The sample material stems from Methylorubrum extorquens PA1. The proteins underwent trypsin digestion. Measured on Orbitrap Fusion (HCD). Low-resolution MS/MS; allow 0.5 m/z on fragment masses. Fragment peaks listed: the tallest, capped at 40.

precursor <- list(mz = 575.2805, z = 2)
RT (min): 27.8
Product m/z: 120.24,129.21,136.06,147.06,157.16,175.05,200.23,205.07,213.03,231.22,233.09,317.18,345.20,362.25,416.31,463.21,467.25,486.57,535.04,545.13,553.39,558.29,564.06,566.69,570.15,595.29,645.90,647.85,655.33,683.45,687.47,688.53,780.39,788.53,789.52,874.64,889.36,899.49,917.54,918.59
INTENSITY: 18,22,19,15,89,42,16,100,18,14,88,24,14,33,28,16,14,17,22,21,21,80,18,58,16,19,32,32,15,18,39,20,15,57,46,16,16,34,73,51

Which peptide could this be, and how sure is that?
TMETEAAVAAR
Confidence: 0.99
Other candidates: -

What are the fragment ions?
m/z 157.16: y1-H2O
m/z 175.05: y1
m/z 205.07: a2
m/z 233.09: b2
m/z 317.18: y3
m/z 362.25: b3
m/z 416.31: y4
m/z 463.21: b4
m/z 558.29: y6
m/z 566.69: p-H2O++
m/z 687.47: y7
m/z 688.53: y7 13C
m/z 788.53: y8
m/z 917.54: y9
m/z 918.59: y9 13C